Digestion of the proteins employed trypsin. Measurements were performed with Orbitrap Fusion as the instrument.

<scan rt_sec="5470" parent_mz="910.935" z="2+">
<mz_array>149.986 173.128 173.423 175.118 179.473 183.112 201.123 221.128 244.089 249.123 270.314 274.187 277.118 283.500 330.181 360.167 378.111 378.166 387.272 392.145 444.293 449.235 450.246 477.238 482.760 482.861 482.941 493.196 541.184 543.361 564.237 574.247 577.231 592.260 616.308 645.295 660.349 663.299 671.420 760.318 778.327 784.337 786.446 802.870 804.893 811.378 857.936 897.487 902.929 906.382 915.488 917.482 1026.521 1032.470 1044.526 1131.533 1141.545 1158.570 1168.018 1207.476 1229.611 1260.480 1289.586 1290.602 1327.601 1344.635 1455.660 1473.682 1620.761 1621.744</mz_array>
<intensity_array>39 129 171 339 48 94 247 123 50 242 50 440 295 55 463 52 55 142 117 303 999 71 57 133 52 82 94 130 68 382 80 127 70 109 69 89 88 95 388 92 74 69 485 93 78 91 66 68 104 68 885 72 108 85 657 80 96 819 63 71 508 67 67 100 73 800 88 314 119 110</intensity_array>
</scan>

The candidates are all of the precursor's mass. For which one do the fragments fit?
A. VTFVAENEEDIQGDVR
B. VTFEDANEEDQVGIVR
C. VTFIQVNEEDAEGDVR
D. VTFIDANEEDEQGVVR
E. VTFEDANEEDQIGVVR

B = VTFEDANEEDQVGIVR.

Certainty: firm, 99%
Peak labels: 444.293 = y4+; 915.488 = y8+; 1158.570 = y10+; 1344.635 = y12+; 1044.526 = y9+; 1229.611 = y11+; 786.446 = y7+; 330.181 = b3-H2O+; 274.187 = y2+; 671.420 = y6+; 543.361 = y5+; 175.118 = y1+; 1473.682 = y13+; 392.145 = int FED; 277.118 = int FE; 201.123 = b2+; 249.123 = int TF; 378.166 = int TFE; 477.238 = b4+; 493.196 = int TFED; 173.128 = a2+; 574.247 = b5-H2O+; 221.128 = int TF-CO; 1620.761 = y14+; 387.272 = y3+; 592.260 = b5+; 1026.521 = y9-H2O+; 1141.545 = y10-NH3+; 663.299 = b6+; 183.112 = b2-H2O+; 760.318 = b7-NH3+; 1455.660 = y13-H2O+; 1327.601 = y12-NH3+; 897.487 = y8-H2O+; 906.382 = b8+